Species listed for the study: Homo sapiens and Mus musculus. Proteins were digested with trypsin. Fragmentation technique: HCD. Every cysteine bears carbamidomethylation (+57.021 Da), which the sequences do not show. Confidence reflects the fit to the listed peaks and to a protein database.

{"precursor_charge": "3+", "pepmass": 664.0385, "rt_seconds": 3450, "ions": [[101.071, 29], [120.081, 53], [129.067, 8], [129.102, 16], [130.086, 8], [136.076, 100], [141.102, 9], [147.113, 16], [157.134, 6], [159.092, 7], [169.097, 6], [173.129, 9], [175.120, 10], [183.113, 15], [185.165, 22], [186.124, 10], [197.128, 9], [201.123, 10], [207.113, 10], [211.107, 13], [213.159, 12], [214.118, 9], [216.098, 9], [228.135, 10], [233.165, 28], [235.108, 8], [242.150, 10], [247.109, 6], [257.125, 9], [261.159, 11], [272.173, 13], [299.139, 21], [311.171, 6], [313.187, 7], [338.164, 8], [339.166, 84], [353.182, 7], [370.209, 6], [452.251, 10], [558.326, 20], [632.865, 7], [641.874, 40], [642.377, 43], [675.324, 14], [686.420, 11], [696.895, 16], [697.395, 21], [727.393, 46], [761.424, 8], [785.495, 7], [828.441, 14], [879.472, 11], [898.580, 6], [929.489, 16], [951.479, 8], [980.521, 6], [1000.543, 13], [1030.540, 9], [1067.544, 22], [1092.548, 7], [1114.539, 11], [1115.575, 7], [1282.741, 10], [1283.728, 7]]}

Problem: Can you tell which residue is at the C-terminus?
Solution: Lysine [K].

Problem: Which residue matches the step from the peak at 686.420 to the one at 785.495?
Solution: The interval measures 99.075 and matches valine (V), residue mass 99.068.

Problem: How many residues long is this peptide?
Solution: The peptide has 19 residues.

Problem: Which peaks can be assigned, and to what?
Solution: 147.11 (y1); 558.33 (y6); 686.42 (y7); 785.50 (y8); 898.58 (y9); 1282.74 (y13); 641.87 (y13^2+); 211.11 (b2); 339.17 (b3); 452.25 (b4); 1092.55 (b10); 129.10 (y1-H2O); 130.09 (y1-NH3); 632.87 (y13-H2O^2+); 696.90 (y14-H2O^2+); 697.40 (y14-NH3^2+); 761.42 (y15-NH3^2+); 183.11 (a2); 311.17 (a3); 216.10 (GAS internal); 370.21 (QLQ internal); 101.07 (immonium Q); 642.38 (y13^2+ isotope)

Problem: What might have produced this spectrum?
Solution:
1) (-17.03)-QVQLQQPGTELVKPGASVK (prob. 0.99)